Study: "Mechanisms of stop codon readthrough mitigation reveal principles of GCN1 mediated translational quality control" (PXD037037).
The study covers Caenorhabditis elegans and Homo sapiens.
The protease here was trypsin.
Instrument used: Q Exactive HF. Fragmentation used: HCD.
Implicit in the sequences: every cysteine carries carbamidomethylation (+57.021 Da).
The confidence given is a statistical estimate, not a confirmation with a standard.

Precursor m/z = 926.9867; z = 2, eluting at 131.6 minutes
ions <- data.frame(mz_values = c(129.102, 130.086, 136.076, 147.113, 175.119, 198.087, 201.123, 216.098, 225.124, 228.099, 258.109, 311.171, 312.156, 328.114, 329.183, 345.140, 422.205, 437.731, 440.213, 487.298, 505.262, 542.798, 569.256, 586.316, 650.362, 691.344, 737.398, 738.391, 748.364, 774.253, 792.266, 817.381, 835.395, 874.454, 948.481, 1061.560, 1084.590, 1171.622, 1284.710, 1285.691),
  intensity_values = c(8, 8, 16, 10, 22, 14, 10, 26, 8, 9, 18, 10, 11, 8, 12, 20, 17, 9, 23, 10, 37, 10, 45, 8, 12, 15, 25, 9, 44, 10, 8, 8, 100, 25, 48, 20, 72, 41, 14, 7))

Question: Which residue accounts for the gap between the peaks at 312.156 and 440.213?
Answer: The two peaks differ by 128.057; this matches glutamine (Q), residue mass 128.059.

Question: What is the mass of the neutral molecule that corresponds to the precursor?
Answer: The expression (m/z − 1.00728) × 2 evaluates to 1851.959 Da.

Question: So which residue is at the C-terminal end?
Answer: Arginine, i.e. R.

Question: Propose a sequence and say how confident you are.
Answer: (pyro)-QLSQELSPLHSYAIQR
Match confidence: 0.99

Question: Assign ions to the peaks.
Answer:
m/z 175.119: y1
m/z 487.298: y4
m/z 650.362: y5
m/z 737.398: y6
m/z 874.454: y7
m/z 1084.590: y9
m/z 542.798: y9^2
m/z 1171.622: y10
m/z 586.316: y10^2
m/z 1284.710: y11
m/z 225.124: b2
m/z 312.156: b3
m/z 440.213: b4
m/z 569.256: b5
m/z 422.205: b4-18
m/z 198.087: int. SQ-18
m/z 201.123: int. LS
m/z 216.098: int. SQ
m/z 258.109: int. QE
m/z 311.171: int. LSQ-18
m/z 329.183: int. LSQ
m/z 345.140: int. SQE
m/z 136.076: imm Y

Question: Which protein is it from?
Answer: p-GlycoProtein related (pgp-6, Q22656, Caenorhabditis elegans), residues 636 to 651; number of other genes with the same peptide: 1.

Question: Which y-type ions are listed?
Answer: y1, y4, y5, y6, y7, y9, y10 and y11.